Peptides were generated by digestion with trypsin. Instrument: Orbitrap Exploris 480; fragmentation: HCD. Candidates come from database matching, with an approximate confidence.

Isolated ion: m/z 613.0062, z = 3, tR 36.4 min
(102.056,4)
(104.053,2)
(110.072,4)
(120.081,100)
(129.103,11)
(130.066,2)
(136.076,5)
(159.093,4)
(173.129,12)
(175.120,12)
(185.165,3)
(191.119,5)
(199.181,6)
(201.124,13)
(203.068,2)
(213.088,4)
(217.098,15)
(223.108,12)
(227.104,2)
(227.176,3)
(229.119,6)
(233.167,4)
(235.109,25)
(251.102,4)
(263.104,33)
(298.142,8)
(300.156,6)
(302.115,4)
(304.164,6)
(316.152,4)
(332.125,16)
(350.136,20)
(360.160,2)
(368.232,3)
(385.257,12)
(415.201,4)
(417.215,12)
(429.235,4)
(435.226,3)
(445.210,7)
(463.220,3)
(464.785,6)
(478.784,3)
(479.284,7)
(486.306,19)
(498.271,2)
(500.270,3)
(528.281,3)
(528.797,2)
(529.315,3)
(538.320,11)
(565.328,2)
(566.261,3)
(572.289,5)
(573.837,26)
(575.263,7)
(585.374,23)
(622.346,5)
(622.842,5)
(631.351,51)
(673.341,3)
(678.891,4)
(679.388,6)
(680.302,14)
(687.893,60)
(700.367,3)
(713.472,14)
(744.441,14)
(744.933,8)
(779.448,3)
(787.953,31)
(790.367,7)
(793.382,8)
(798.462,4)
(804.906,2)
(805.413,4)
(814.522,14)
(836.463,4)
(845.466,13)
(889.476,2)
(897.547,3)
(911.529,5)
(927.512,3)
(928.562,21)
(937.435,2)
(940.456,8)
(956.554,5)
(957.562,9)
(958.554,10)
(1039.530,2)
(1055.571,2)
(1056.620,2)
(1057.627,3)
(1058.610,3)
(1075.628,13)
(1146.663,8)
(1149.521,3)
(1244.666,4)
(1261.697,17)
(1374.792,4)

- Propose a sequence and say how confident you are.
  {"FDSLIDAFNTKVTPLR": "firm"}

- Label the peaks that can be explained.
  120.081 (immonium F), 173.129 (int SL-CO), 175.120 (y1), 201.124 (int SL), 203.068 (int DS), 229.119 (int ID), 235.109 (a2), 263.104 (b2), 298.142 (int DSL-H2O), 300.156 (int IDA), 316.152 (int DSL), 332.125 (b3-H2O), 350.136 (b3), 368.232 (y3-NH3), 385.257 (y3), 429.235 (int DSLI), 435.226 (a4), 445.210 (b4-H2O), 463.220 (b4), 464.785 (y8^2), 486.306 (y4), 529.315 (y9-H2O^2), 538.320 (y9^2), 565.328 (y10-NH3^2), 573.837 (y10^2), 585.374 (y5), 622.346 (y11-H2O^2), 622.842 (y11-NH3^2), 631.351 (y11^2), 678.891 (y12-H2O^2), 679.388 (y12-H2O^2+i), 687.893 (y12^2), 713.472 (y6), 744.441 (y13^2), 787.953 (y14^2), 814.522 (y7), 836.463 (y15-H2O^2), 845.466 (y15^2), 911.529 (y8-NH3), 928.562 (y8), 1057.627 (y9-H2O), 1058.610 (y9-NH3), 1075.628 (y9), 1146.663 (y10), 1244.666 (y11-NH3), 1261.697 (y11), 1374.792 (y12)
Probable co-eluting peptide: IIKDQISVFINFDER/3 at m/z 613.00, with 227.176 (b2), 304.164 (y2), 566.261 (y4), 680.302 (y5), 793.382 (y6), 897.547 (b8), 940.456 (y7), 1039.530 (y8)